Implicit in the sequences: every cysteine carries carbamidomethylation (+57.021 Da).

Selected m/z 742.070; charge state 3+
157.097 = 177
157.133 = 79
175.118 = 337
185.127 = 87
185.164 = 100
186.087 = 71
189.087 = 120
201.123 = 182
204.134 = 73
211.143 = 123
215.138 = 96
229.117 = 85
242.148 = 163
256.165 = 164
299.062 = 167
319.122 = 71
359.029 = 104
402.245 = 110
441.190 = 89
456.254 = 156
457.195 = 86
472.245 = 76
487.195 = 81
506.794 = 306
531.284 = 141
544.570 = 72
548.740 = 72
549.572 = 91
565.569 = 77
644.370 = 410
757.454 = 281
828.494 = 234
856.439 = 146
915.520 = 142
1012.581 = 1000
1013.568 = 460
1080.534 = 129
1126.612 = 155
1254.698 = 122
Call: GVVEDTLAALQNPSALLENLR selected as M+1
Probability: 0.90
PTMs: none
Elemental formula: C96H163N27O33
From protein: Ras GTPase-activating-like protein IQGAP3 (IQGAP3, Q86VI3)
Taxon: Homo sapiens
Neutral mass: 2223.188 Da (M+1 peak)
Order taken from the database: G1-V2, E4-A9, L10-Q11, N19-L20
Matched peaks: 1012.581 y9 | 644.370 y5 | 175.118 y1 | 506.794 y9++ | 757.454 y6 | 828.494 y7 | 201.123 VE-CO internal | 157.097 b2 | 256.165 b3 | 242.148 LQ internal | 1126.612 y10 | 856.439 b9 | 915.520 y8 | 531.284 y4 | 402.245 y3 | 215.138 TL internal | 185.127 LA internal | 229.117 VE internal | 157.133 LA-CO internal

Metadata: Source organism: Homo sapiens. Sample conditions: material: cultured cells; medium: RPMI 1640 with 10% fetal calf serum. Proteins were proteolysed with trypsin. For these spectra the fragmentation method was HCD.